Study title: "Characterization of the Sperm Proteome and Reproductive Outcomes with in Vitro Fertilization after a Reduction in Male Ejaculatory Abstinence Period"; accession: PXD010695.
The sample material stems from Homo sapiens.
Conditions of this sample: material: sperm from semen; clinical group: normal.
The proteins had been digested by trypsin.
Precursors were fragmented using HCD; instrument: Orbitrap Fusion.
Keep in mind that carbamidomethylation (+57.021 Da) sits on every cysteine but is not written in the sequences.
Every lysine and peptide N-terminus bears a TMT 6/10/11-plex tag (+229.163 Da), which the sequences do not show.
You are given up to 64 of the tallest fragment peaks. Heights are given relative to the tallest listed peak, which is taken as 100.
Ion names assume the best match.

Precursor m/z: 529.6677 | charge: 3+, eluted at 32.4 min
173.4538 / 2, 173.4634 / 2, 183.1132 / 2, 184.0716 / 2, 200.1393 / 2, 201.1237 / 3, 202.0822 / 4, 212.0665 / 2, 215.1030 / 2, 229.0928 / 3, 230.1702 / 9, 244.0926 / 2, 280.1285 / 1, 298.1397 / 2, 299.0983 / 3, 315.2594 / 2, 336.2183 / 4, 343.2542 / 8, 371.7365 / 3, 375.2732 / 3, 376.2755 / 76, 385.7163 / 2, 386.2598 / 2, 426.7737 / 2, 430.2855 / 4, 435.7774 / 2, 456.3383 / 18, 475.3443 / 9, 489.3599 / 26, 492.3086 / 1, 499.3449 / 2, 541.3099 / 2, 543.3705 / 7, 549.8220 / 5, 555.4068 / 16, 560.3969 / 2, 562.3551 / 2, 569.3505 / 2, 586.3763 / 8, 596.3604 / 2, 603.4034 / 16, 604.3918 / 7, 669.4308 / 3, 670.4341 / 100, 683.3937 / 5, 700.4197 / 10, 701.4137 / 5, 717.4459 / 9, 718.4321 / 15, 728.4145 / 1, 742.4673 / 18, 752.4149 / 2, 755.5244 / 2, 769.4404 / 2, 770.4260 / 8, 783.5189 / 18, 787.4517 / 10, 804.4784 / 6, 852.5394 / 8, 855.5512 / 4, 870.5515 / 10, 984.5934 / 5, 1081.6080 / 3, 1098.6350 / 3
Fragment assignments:
- y1 +K, 376.2755
- y2 +L, 489.3599
- y3 +N, 603.4034
- y4 +N, 717.4459
- y5 +S, 804.4784
- b1 +I, 343.2542
- b2 +L, 456.3383
- b3 +V, 555.4068
- b4 +D, 670.4341
- b5 +I, 783.5189
- b6 +S, 870.5515
- b7 +N, 984.5934
- b8 +N, 1098.6350
- y3-NH3, 586.3763
- y4-NH3, 700.4197
- y5-NH3, 787.4517
- b6-H2O, 852.5394
- b8-NH3, 1081.6080
- a1, 315.2594
- a5, 755.5244
- internal IS-H2O, 183.1132
- internal SN-H2O, 184.0716
- internal IS, 201.1237
- internal SN, 202.0822
- internal VD, 215.1030
- internal NN, 229.0928
- whole tag, 230.1702
Hits:
#1 ILVDISNNLK [confident]
Calculated monoisotopic mass: 1585.9809 Da
Bond coverage: 9 of 9
Protein match: Metalloreductase STEAP4 (STEAP4, Q687X5)
Residues: 100-109
Protein's organism: Homo sapiens
Neutral mass: 1585.981 Da
Stretches of unproven order: none